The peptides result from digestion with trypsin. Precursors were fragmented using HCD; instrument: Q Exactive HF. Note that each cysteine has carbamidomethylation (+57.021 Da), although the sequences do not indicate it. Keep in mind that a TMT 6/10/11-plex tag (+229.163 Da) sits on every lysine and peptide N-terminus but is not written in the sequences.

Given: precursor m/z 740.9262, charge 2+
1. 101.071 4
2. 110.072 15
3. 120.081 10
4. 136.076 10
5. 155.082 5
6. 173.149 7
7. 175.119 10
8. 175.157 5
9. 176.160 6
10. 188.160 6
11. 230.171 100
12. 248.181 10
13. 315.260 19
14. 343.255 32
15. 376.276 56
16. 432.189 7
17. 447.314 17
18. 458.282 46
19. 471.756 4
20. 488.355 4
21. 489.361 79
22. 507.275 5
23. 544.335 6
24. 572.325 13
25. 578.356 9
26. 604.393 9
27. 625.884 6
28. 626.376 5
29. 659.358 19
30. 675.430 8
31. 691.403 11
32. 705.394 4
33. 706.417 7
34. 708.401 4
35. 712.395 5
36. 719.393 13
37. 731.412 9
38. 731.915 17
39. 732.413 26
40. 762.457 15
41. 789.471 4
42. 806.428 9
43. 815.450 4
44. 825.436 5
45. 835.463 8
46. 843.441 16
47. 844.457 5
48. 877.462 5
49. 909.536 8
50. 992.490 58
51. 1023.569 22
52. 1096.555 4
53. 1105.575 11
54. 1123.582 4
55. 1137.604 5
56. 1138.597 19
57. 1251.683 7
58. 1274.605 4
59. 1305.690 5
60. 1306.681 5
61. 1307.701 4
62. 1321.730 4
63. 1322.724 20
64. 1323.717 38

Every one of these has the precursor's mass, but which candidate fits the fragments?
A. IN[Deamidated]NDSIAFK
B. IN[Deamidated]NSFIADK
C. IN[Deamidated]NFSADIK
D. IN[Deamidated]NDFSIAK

Option: C; peptide: IN[Deamidated]NFSADIK.

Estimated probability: 0.99
Fragment ions: 376.28 -> y1; 489.36 -> y2; 604.39 -> y3; 675.43 -> y4; 762.46 -> y5; 1023.57 -> y7; 1138.60 -> y8; 343.26 -> b1; 458.28 -> b2; 572.33 -> b3; 719.39 -> b4; 806.43 -> b5; 877.46 -> b6; 992.49 -> b7; 1105.58 -> b8; 315.26 -> a1; 544.34 -> a3; 691.40 -> a4; 731.92 -> p-H2O^2; 732.41 -> p-NH3^2; 120.08 -> immonium F; 230.17 -> whole tag